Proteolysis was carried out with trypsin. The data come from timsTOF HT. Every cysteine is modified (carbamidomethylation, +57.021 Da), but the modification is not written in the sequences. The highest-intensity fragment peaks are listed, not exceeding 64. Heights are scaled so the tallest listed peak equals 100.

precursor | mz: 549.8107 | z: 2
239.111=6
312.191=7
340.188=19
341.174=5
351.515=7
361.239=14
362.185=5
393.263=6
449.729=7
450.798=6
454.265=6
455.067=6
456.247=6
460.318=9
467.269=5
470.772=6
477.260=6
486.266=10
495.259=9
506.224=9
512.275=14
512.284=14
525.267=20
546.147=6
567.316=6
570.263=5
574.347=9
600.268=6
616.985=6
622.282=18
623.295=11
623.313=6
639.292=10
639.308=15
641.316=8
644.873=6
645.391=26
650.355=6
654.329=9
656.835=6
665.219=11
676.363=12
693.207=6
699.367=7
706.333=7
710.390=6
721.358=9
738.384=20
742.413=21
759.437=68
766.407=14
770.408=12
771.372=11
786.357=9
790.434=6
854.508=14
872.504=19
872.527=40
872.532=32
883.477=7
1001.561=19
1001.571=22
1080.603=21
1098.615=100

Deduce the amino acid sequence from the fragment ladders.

Precursor (2+) at m/z 549.8107: neutral mass 1097.607 Da.

From the C-terminus, the y series, with water plus one proton (19.018) as its origin:
y? 361.239: +342.221 = an open gap
y? 460.318: +99.079 = V
y? 574.347: +114.029 = N
y? 645.391: +71.044 = A
y? 759.437: +114.046 = N
y? 872.527: +113.090 = L/I
y? 1001.561: +129.034 = E
Spacing between the final y ion and MH+: 97.05 = P

From the N-terminus, the b series, with one proton (1.007) as its origin:
b? 340.188: +339.181 = an open gap
b? 525.267: +185.079 = a gap consistent with A + N, or G + Q
b? 639.308: +114.041 = N
b? 738.384: +99.076 = V
Remaining mass between the last b ion and MH+ - H2O: 342.22 = an open gap

From these steps alone: PELNANV[gap 342.221]. Mass does not tell L from I, so L stands for either.

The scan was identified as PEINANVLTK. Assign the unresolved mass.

The gap of 342.221 is LTK, calculated 342.227.
Calculated mass 1097.608 Da; observed 1097.607 Da.

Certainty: confident, 99%
Explained peaks: a3 (312.191); b3 (340.188); y3 (361.239); y4 (460.318); b5 (525.267); y5 (574.347); b6-NH3 (622.282); b6 (639.308); y6 (645.391); b7-NH3 (721.358); b7 (738.384); y7-NH3 (742.413); y7 (759.437); y8-H2O (854.508); y8 (872.527); y9 (1001.561); precursor (1098.615)